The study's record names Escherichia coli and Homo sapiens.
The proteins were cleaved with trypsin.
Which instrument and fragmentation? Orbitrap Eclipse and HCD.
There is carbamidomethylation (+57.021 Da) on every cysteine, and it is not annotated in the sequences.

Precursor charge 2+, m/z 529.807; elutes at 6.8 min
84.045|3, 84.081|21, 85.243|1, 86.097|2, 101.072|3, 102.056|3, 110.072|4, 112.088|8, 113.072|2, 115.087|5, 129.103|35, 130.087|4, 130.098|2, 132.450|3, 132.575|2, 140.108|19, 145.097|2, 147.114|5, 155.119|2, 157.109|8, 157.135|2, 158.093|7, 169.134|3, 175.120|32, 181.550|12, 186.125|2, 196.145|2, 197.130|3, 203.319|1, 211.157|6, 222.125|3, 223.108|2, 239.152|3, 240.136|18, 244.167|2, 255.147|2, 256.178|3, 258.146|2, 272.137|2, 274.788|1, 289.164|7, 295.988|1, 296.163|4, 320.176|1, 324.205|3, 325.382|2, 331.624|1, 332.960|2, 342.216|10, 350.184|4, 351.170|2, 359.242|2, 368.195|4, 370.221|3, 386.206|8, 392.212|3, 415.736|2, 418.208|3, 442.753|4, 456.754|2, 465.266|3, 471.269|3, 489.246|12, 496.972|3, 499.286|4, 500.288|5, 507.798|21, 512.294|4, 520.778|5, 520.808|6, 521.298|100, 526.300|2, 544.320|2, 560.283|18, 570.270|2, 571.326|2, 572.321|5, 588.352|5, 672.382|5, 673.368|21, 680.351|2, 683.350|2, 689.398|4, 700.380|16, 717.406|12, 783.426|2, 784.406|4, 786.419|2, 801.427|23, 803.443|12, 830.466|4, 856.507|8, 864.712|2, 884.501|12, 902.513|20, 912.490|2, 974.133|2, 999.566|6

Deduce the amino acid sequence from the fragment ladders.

The precursor m/z of 529.807 at charge 2+ translates to a neutral mass of 1057.599 Da.

From the C-terminus, the y series, with water plus one proton (19.018) as its origin:
y1 175.120: +156.102 = R
y? 359.242: +184.122 = maybe A + L/I; order not shown
y? 588.352: +229.110 = maybe Q + T; order not shown
y? 689.398: +101.046 = T
y? 803.443: +114.045 = N
y? 902.513: +99.070 = V
Delta (MH+ - last y): 156.09 = R

b series, N-terminal residue first, counted from a proton (1.007):
b2 256.178: +255.171 = maybe R + V; order not shown
b3 370.221: +114.043 = N
b4 471.269: +101.048 = T
b5 572.321: +101.052 = T
b6 700.380: +128.059 = Q
b? 884.501: +184.121 = maybe A + L/I; order not shown
Step from the last b ion to MH+ less water: 156.10 = R

What the steps support is RVNTTQ[184.121]R; they leave the rest open.

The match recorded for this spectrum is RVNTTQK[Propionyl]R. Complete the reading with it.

184.121 Da is K[Propionyl], whose residues add up to 184.121.
Peptide mass: 1057.599 Da (calculated).

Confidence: highly likely, 90%
Peak annotations: 521.298 (precursor-NH3²⁺) | 175.120 (y1) | 902.513 (y7) | 700.380 (b6) | 803.443 (y6) | 884.501 (b7) | 342.216 (y2-NH3) | 157.109 (y1-H2O) | 112.088 (imm R-NH3) | 856.507 (a7) | 158.093 (y1-NH3) | 520.808 (precursor-H2O²⁺) | 572.321 (b5) | 588.352 (y4) | 672.382 (y5-NH3) | 689.398 (y5) | 442.753 (b7²⁺) | 84.045 (imm Q-NH3) | 471.269 (b4) | 101.072 (imm Q) | 256.178 (b2) | 239.152 (b2-NH3) | 370.221 (b3) | 359.242 (y2) | 544.320 (a5) | 786.419 (y6-NH3) | 683.350 (b6-NH3) | 571.326 (y4-NH3)